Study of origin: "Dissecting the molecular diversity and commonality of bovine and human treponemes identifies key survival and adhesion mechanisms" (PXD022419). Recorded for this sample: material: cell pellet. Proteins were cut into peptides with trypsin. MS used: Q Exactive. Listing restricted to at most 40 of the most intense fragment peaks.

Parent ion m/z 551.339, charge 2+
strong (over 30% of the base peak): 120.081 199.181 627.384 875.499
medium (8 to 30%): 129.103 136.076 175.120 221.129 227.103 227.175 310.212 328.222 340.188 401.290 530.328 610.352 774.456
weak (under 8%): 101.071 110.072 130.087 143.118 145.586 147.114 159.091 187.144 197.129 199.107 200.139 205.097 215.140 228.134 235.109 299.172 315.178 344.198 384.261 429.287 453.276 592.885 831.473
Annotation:
- F immonium, 120.081
- y1, 175.120
- int. IT-CO, 187.144
- int. IT-H2O, 197.129
- int. PE-CO, 199.107
- a2, 199.181
- int. IT, 215.140
- int. PE, 227.103
- b2, 227.175
- b3-H2O, 310.212
- b3, 328.222
- int. PEL, 340.188
- y3-NH3, 384.261
- y3, 401.290
- y4, 530.328
- y5-NH3, 610.352
- y5, 627.384
- y6, 774.456
- y7, 875.499
Best hit: LITFPELLR
Probability: 0.99
Other contenders: none found
Mods: none; Chemical formula: C53H88N12O13; Calculated monoisotopic mass: 1100.6594 Da; Intensity explained: 85%; Bond coverage: 6 of 8; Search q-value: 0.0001; Protein match: tRNA-2-methylthio-N(6)-dimethylallyladenosine synthase (miaB, A0A0B7GV77); Residues: 220-228